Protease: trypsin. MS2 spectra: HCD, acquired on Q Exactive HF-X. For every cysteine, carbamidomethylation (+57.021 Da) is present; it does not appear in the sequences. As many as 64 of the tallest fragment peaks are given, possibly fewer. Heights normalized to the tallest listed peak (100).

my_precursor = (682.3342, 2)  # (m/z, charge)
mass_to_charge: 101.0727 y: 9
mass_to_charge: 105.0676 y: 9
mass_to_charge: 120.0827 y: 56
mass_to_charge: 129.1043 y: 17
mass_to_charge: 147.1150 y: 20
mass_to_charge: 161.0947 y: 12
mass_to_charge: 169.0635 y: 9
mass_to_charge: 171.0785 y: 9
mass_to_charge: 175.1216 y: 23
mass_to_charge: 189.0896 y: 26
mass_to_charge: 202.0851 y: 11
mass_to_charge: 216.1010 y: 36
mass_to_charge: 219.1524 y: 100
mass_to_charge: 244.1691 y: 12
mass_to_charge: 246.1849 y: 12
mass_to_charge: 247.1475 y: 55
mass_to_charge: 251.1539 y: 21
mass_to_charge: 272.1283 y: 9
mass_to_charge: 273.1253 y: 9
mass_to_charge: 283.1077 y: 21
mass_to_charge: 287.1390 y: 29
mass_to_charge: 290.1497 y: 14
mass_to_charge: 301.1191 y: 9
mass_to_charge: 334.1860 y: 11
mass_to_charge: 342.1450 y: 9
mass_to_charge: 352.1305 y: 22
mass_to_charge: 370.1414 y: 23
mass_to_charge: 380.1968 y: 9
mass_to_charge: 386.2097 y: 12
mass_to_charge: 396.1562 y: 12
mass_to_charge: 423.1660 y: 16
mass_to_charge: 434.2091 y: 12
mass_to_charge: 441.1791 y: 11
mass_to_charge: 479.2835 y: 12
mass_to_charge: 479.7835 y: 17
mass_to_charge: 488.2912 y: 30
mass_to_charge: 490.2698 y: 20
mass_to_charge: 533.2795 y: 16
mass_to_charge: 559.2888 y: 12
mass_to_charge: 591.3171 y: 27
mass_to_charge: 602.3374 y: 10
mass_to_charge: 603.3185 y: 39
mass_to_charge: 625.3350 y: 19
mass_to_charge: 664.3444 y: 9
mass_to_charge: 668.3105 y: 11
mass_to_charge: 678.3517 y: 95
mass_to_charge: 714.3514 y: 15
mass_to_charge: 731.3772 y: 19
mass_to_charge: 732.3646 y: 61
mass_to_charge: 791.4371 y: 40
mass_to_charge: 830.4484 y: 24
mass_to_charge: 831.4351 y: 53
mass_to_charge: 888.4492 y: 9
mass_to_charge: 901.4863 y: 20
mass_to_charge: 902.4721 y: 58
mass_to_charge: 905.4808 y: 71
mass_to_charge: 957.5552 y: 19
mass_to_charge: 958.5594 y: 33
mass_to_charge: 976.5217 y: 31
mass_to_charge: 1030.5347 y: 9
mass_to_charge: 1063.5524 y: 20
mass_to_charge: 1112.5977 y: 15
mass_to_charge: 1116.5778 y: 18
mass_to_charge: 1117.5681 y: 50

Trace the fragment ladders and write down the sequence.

The precursor at m/z 682.3342 with charge 2+ has a neutral mass of 1362.654 Da.

Beginning at water plus a proton (19.018), read the y ions from the C-terminus:
y1 175.1216: +156.1038 = R
y2 290.1497: +115.0281 = D
y4 490.2698: +200.1201 = perhaps L/I + S, or T + V (order unknown)
y5 591.3171: +101.0473 = T
y6 678.3517: +87.0346 = S
y7 791.4371: +113.0854 = L/I
y8 905.4808: +114.0437 = N
y9 976.5217: +71.0409 = A
y10 1063.5524: +87.0307 = S
Whole peptide (MH+) minus the last y ion: 300.11 = perhaps H + Y, or N + W (order unknown)

These steps get as far as (300.11 Da)SANLST(200.1201 Da)DR, leaving the gaps open. L is written for L/I.

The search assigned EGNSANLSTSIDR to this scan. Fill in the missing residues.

EGN accounts for the 300.11 gap (calc. 300.107).
SI accounts for the 200.1201 gap (calc. 200.116).
Whole peptide: calculated 1362.638 Da, measured 1362.654.

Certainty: very high
Assigned peaks:
mz,ion
678.3517,y6
905.4808,y8
791.4371,y7
976.5217,y9
591.3171,y5
175.1216,y1
370.1414,b4-H2O
283.1077,b3-H2O
1063.5524,y10
490.2698,y4
290.1497,y2
386.2097,y3-NH3
668.3105,b7-H2O
441.1791,b5-H2O
888.4492,y8-NH3
169.0635,b2-H2O
273.1253,a3
301.1191,b3
Likely co-fragmented peptide: VFSQAVENGGQVK, charge 2, m/z 681.86; its peaks: y1 147.1150, y2 246.1849, b2 247.1475, y5 488.2912, b5 533.2795, y6 602.3374, y7 731.3772, y8 830.4484, y9 901.4863, y11 1116.5778